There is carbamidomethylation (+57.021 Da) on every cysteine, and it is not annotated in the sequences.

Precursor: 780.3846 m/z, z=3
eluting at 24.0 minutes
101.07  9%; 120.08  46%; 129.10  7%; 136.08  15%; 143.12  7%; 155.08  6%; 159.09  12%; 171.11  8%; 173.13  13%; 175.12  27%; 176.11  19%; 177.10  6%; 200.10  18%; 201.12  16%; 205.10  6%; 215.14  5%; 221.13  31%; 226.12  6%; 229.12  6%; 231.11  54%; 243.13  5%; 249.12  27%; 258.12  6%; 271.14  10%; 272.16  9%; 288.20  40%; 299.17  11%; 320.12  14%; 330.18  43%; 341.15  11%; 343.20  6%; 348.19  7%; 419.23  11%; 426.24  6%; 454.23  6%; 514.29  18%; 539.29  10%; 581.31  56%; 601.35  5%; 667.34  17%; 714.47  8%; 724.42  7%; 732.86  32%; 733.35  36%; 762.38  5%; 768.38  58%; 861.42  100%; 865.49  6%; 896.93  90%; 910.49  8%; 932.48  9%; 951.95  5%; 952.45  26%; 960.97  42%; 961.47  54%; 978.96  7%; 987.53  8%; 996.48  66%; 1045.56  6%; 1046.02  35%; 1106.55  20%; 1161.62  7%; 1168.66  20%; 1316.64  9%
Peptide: FTVAQAWAMGDSFWARPELR
Confidence: almost certain, 99%
Elemental formula: C108H155N29O28S; Mass error: +0.1 ppm; Explained intensity: 82%; Bonds covered: 11 of 19; Protein match: Maltoporin (lamB, Q56652); Protein positions: 361-380; Protein's organism: Vibrio cholerae; Observed mass: 2338.132 Da; Order not shown by the fragments: F1-T2, G10-D11, S12-E18
Fragment assignments: 101.07 is immonium Q, 120.08 is immonium F, 143.12 is internal-VA-28, 159.09 is immonium W, 171.11 is internal-VA, 173.13 is internal-TV-28, 175.12 is y1, 200.10 is internal-AQ, 201.12 is internal-TV, 215.14 is internal-EL-28, 221.13 is a2, 231.11 is b2-18, 243.13 is internal-EL, 249.12 is b2, 258.12 is internal-AW, 271.14 is internal-AQA, 272.16 is internal-TVA, 288.20 is y2, 299.17 is internal-VAQ, 330.18 is b3-18, 348.19 is b3, 419.23 is b4, 581.31 is y9(2+), 667.34 is y11(2+), 724.42 is y6-17, 732.86 is y12(2+), 733.35 is y12(2+) 13C, 768.38 is y13(2+), 861.42 is y14(2+), 896.93 is y15(2+), 910.49 is y7-17, 951.95 is y16-18(2+), 952.45 is y16-17(2+), 960.97 is y16(2+), 961.47 is y16(2+) 13C, 996.48 is y17(2+), 1046.02 is y18(2+), 1161.62 is y9, 1316.64 is y11-17

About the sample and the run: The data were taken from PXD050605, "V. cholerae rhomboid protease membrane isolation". Organism: Vibrio cholerae O1 biovar El Tor str. N16961. Experimental condition: strain: N16961; material: membrane fraction; fraction: gel band 10. Peptides were generated by digestion with trypsin. Acquisition instrument: Orbitrap Fusion Lumos.